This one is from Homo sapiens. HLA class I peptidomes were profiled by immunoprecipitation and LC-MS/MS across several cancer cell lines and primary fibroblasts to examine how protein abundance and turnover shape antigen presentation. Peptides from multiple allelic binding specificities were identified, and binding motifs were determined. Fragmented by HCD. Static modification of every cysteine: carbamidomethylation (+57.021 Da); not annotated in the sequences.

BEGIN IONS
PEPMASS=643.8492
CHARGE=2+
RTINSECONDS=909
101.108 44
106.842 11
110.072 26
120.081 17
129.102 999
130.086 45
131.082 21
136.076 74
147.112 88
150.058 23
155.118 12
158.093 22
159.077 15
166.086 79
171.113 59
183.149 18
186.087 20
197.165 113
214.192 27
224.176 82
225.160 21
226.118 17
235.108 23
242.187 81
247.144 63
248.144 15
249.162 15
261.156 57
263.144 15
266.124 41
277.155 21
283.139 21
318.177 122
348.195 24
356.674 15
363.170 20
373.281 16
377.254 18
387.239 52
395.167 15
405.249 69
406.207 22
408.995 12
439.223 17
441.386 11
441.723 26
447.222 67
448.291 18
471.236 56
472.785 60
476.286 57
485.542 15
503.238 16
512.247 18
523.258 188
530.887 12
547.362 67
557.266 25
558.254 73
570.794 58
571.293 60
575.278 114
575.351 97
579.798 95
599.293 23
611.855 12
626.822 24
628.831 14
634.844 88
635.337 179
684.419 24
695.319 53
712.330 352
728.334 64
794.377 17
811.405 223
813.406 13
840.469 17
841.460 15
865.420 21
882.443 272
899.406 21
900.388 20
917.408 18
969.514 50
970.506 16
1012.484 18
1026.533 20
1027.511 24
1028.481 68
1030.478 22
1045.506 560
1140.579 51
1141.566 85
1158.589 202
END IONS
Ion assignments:
mz,ion
147.112,y1
261.156,y2
318.177,y3
447.222,y4
575.278,y5
712.330,y6
356.674,y6^2
811.405,y7
406.207,y7^2
882.443,y8
441.723,y8^2
1045.506,y9
523.258,y9^2
1158.589,y10
579.798,y10^2
242.187,b2
405.249,b3
476.286,b4
575.351,b5
840.469,b7
969.514,b8
1026.533,b9
1140.579,b10
570.794,b10^2
129.102,y1-18
130.086,y1-17
557.266,y5-18
558.254,y5-17
794.377,y7-17
865.420,y8-17
1028.481,y9-17
1141.566,y10-17
224.176,b2-18
225.160,b2-17
387.239,b3-18
348.195,b6-17^2
101.108,a1
214.192,a2
377.254,a3
448.291,a4
547.362,a5
634.844,precursor-18^2
635.337,precursor-17^2
171.113,AV internal
235.108,YA internal
249.162,LY-28 internal
266.124,HQ internal
277.155,LY internal
395.167,HQE internal
471.236,YAVH internal
110.072,imm. H
136.076,imm. Y
571.293,b10^2 isotope
Candidate sequences:
1. KLYAVHQEGNK (confidence 0.99)
Elemental formula: C57H91N17O17 | Calculated monoisotopic mass: 1285.6779 Da | Precursor mass error: +4.6 ppm | Bonds covered: 10 of 10 | Source protein: T-complex protein 1 subunit theta (CCT8, P50990) | Residues: 466-476 | Organism: Homo sapiens | Precursor neutral mass: 1285.684 Da